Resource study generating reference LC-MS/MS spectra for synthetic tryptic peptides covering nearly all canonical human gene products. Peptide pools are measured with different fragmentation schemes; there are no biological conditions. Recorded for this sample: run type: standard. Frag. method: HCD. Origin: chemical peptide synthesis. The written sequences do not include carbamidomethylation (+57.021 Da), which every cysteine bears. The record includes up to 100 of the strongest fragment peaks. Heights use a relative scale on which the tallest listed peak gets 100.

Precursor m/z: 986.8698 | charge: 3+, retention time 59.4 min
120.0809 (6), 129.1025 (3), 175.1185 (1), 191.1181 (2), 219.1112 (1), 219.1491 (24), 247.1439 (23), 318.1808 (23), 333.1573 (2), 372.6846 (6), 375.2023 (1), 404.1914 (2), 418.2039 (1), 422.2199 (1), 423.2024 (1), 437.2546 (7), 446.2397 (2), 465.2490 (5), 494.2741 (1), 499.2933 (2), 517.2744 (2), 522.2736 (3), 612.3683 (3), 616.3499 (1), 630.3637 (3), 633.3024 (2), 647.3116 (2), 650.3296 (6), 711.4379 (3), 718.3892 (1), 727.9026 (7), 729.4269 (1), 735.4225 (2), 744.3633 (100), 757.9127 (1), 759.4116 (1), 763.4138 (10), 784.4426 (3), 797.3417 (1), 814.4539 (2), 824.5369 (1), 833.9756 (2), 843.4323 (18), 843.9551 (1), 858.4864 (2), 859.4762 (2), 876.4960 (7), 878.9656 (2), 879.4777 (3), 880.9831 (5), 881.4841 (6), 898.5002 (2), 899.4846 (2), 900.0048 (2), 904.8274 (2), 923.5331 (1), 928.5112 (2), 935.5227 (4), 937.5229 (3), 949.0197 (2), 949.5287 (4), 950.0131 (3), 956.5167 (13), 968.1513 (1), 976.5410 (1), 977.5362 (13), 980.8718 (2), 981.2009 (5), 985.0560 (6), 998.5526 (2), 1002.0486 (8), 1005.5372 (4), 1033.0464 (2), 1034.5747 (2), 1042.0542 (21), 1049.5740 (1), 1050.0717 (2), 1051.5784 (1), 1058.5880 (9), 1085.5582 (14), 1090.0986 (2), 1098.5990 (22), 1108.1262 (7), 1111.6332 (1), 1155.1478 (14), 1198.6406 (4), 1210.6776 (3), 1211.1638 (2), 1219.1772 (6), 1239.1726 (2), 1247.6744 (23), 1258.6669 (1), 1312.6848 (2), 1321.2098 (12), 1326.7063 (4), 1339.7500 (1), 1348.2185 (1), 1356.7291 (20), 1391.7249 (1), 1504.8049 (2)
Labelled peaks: 175.1185 [y1 +R] | 418.2039 [y3 +NE] | 647.3116 [y5 +TQ] | 744.3633 [y6 +P] | 372.6846 [y6++] | 843.4323 [y7 +V] | 422.2199 [y7++] | 956.5167 [y8 +L] | 1085.5582 [y9 +E] | 1198.6406 [y10 +L] | 1326.7063 [y11 +Q] | 727.9026 [y12++ +K] | 784.4426 [y13++ +L] | 833.9756 [y14++ +V] | 898.5002 [y15++ +E] | 949.0197 [y16++ +T] | 977.5362 [y17++ +G] | 1042.0542 [y18++ +E] | 1098.5990 [y19++ +I] | 1155.1478 [y20++ +L] | 1219.1772 [y21++ +Q] | 1247.6744 [y22++ +G] | 1321.2098 [y23++ +F] | 1356.7291 [y24++ +A] | 904.8274 [y24+++] | 247.1439 [b2 +FV] | 318.1808 [b3 +A] | 465.2490 [b4 +F] | 522.2736 [b5 +G] | 650.3296 [b6 +Q] | 763.4138 [b7 +L] | 876.4960 [b8 +I] | 1005.5372 [b9 +E] | 1391.7249 [b13] | 1504.8049 [b14 +L] | 880.9831 [b16++ +KQ] | 937.5229 [b17++ +L] | 1002.0486 [b18++ +E] | 1058.5880 [b19++ +L] | 1108.1262 [b20++ +V] | 1033.0464 [y18-H2O++] | 1239.1726 [y22-NH3++] | 1348.2185 [y24-NH3++] | 633.3024 [b6-NH3] | 858.4864 [b8-H2O] | 859.4762 [b8-NH3] | 928.5112 [b17-H2O++] | 1049.5740 [b19-H2O++] | 1050.0717 [b19-NH3++] | 219.1491 [a2] | 437.2546 [a4] | 494.2741 [a5] | 735.4225 [a7] | 980.8718 [p-H2O+++] | 981.2009 [p-NH3+++] | 191.1181 [internal-AF-CO] | 219.1112 [internal-AF] | 333.1573 [internal-FGQ] | 375.2023 [internal-VAFG] | 404.1914 [internal-AFGQ] | 446.2397 [internal-FGQL] | 120.0809 [immonium F] | 881.4841 [b16++ iso1] | 949.5287 [y16++ iso1]
Candidate: FVAFGQLIEGTEVLKQLELVPTQNER (prob. 99%)
Theoretical neutral mass: 2957.5862 Da; Error: +0.5 ppm; Order taken from the database: F1-V2, T22-Q23, N24-E25